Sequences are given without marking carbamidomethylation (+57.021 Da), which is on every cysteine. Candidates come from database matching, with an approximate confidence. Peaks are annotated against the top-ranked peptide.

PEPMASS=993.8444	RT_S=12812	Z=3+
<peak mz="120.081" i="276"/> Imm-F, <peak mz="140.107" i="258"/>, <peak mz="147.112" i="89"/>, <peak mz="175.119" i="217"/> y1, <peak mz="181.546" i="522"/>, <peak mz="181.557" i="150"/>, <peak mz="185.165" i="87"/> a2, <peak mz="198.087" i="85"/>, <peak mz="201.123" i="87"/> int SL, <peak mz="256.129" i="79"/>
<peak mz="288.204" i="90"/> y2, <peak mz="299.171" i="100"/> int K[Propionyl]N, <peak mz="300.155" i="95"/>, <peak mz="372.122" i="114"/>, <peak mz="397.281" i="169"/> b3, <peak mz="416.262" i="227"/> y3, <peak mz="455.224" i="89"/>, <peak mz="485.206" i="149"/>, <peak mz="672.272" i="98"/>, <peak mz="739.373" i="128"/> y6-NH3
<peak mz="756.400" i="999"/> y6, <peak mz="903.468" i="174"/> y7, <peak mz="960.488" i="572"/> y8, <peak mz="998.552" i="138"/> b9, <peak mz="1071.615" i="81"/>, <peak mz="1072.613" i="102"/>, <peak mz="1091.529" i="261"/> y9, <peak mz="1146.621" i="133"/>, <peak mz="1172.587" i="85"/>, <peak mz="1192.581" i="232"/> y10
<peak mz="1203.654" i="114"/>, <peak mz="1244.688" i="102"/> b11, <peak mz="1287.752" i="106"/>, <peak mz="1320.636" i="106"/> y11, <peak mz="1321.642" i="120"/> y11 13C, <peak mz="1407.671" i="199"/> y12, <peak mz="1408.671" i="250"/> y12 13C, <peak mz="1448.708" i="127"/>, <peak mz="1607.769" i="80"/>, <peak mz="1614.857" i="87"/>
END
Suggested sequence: VLK[Propionyl]NSSLAEFVQSLSQTMGFPQDQIR
How sure: probable, 90%
Calculated monoisotopic mass: 2978.5172 Da | Precursor error: -1.9 ppm | Measured neutral mass: 2978.511 Da

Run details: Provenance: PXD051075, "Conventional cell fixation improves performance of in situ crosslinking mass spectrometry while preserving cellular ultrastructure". Organisms in this study: Escherichia coli and Homo sapiens. Recorded for this sample: strain: A549; material: cells; treatment: no fixation; dose: 1 mM labeling reagent; time: 30 min labeling; medium: Ham's F-12K with 10% FBS. Enzymatic digestion was performed using trypsin. Spectra were acquired by HCD fragmentation; the instrument was Orbitrap Eclipse.